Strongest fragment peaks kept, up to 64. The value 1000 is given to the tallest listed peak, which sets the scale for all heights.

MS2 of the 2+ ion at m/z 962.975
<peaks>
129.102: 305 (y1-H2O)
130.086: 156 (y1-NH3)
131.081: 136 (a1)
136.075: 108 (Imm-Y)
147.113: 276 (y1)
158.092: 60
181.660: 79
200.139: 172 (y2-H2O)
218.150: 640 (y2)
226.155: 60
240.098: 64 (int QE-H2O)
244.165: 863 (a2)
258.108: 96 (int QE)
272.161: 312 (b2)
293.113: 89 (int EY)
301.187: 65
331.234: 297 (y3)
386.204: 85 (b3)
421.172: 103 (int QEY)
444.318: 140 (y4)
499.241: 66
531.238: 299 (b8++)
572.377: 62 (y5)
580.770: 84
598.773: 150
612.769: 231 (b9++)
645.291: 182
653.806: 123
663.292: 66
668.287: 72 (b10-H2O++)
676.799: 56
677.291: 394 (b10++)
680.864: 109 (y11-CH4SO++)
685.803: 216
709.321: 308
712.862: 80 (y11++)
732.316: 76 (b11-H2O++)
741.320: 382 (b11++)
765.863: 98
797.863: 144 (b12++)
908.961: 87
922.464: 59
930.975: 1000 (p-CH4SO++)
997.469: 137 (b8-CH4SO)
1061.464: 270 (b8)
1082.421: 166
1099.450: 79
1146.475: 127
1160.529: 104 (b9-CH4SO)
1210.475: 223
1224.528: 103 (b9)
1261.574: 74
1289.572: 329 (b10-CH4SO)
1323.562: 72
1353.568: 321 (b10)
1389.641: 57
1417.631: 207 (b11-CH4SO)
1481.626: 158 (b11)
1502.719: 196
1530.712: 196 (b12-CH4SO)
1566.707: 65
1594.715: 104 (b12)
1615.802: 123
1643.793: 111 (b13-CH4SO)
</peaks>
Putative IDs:
- [Carbamidomethyl]-TLNDM[Oxidation]RQEYEQLIAK (tentative, 45%)

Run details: The sample under study is from Mus musculus. Recorded for this sample: material: keratinocytes; genotype: Cre-inducible TurboID-MAP3K1 transgenic. The peptides result from digestion with trypsin. How were the spectra acquired? On Orbitrap Eclipse, using HCD.